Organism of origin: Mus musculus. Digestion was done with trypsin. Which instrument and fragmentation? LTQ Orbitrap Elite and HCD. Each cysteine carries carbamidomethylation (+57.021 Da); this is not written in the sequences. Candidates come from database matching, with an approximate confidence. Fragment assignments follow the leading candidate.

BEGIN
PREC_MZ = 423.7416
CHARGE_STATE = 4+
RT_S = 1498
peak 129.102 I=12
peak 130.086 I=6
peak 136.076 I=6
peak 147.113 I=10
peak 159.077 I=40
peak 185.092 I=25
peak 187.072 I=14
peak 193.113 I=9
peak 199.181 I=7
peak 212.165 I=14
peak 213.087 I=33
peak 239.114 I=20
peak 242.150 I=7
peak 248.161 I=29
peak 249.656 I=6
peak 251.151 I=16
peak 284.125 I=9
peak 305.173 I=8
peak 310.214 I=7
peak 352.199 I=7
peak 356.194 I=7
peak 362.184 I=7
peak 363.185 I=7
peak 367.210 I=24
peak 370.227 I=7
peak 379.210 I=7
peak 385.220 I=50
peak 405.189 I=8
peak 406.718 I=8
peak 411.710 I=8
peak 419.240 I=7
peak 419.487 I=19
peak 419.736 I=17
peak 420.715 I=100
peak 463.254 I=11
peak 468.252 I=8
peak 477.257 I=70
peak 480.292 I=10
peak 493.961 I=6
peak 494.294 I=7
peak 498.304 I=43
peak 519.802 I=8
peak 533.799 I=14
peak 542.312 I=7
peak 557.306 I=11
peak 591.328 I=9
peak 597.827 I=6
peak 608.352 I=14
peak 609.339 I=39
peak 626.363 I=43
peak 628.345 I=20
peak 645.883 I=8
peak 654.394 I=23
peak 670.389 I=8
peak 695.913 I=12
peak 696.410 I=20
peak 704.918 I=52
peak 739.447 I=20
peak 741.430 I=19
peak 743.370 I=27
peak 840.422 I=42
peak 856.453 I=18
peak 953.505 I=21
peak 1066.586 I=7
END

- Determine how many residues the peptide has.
  Length: 15 residues.

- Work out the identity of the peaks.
  y1 (147.113) | y2 (248.161) | y3 (385.220) | y3++ (193.113) | y4 (498.304) | y4++ (249.656) | y5 (626.363) | y6 (739.447) | y6++ (370.227) | y11++ (654.394) | y12++ (704.918) | y13+++ (493.961) | b2 (213.087) | b3 (284.125) | b7++ (356.194) | b8 (840.422) | b8++ (420.715) | b9 (953.505) | b9++ (477.257) | b10 (1066.586) | b10++ (533.799) | b11++ (597.827) | y1-H2O (129.102) | y1-NH3 (130.086) | y3-H2O (367.210) | y4-H2O (480.292) | y5-H2O (608.352) | y5-NH3 (609.339) | y5-NH3++ (305.173) | y11-NH3++ (645.883) | y12-H2O++ (695.913) | y12-NH3++ (696.410) | b8-H2O++ (411.710) | b9-H2O++ (468.252) | a2 (185.092) | parent-H2O++++ (419.240) | parent-NH3++++ (419.487) | int. TG (159.077) | int. DA (187.072) | int. HT (239.114) | int. LQ (242.150) | int. IH (251.151) | int. IHT (352.199) | int. QIH (379.210) | parent-NH3++++ iso1 (419.736) | y13+++ iso1 (494.294)

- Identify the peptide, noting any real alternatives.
  PDATGRLEILQIHTK
Confidence: very high

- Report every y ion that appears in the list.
  y1, y2, y3, y4, y5, y6, y11, y12 and y13.